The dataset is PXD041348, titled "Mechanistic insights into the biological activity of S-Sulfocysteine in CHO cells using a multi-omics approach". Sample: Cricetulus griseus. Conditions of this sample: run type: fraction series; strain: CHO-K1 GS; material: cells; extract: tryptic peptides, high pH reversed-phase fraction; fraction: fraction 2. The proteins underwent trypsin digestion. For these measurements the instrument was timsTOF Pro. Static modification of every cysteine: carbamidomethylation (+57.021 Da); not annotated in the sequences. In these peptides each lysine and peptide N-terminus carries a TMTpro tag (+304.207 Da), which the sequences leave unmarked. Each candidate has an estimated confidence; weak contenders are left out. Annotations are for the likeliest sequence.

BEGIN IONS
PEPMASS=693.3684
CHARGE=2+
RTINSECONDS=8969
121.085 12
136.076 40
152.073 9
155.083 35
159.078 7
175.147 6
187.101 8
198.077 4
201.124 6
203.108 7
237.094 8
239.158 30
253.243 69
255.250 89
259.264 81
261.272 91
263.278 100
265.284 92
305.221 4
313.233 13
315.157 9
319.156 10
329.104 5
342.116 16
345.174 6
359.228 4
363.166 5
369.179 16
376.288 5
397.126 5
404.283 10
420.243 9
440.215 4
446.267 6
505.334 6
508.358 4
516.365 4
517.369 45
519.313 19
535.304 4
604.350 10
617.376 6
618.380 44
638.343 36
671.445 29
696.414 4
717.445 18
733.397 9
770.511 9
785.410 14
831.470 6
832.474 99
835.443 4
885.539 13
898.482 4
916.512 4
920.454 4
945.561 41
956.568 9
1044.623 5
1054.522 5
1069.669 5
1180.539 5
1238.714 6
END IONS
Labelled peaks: 342.116 y2 +CY; 420.243 b1 +D; 519.313 b2 +V; 618.380 b3 +V; 717.445 b4 +V; 832.474 b5 +D; 945.561 b6 +L; 1044.623 b7 +V; 136.076 immonium Y
Candidate sequences:
1) DVVVDLVCY	secure
Mods: only the fixed ones; Monoisotopic mass: 1384.7233 Da; Precursor error: -0.8 ppm; Bond coverage: 7 of 8; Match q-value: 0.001; Measured neutral mass: 1384.722 Da; Order not shown by the fragments: C8-Y9